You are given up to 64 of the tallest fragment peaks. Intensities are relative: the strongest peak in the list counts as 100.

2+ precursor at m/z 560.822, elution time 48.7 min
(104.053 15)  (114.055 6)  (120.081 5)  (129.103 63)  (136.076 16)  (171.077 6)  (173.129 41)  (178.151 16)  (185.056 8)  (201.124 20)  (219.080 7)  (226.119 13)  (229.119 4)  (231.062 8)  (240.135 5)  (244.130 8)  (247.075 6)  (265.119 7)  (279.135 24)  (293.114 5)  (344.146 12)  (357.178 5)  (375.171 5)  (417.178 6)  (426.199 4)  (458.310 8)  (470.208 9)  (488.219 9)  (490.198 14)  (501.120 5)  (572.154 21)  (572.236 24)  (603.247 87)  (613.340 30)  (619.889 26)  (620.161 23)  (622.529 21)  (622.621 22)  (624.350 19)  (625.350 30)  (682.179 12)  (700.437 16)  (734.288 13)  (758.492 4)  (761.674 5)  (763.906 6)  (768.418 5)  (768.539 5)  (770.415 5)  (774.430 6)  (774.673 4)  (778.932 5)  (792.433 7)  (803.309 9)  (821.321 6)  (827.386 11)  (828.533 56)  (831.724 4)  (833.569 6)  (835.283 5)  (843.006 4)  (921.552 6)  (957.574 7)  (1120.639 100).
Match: YEKELGRLL (good, 90%)
Modifications: none; Formula: C51H85N13O15; Calculated monoisotopic mass: 1119.6288 Da; Bonds covered: 4 of 8; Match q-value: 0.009; Protein: Interferon-induced protein with tetratricopeptide repeats 3 (IFIT3, O14879); Location: 438-446; Organism: Homo sapiens; Neutral mass: 1119.629 Da
Fragment matches: y4 = 458.310, y6 = 700.437, y7 = 828.533, y8 = 957.574, b2 = 293.114, a2 = 265.119, p = 1120.639, Imm-Y = 136.076

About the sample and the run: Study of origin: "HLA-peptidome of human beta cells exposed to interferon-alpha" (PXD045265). The sample analysed here came from Homo sapiens. Immunopeptidomics of the human ECN90 beta-cell line, resting or exposed to interferon-alpha, to see how the cytokine changes the HLA class I peptide repertoire. Only interferon-alpha-treated runs are present in this subset, with biological replicates split into odd and even HPLC fractions. Experimental condition: strain: ECN90 beta-cell line; material: pancreatic beta cells; treatment: interferon-alpha; fraction: even HPLC fractions pool. Data were acquired on peptides that had not been treated with a protease. Acquisition instrument: Q Exactive HF.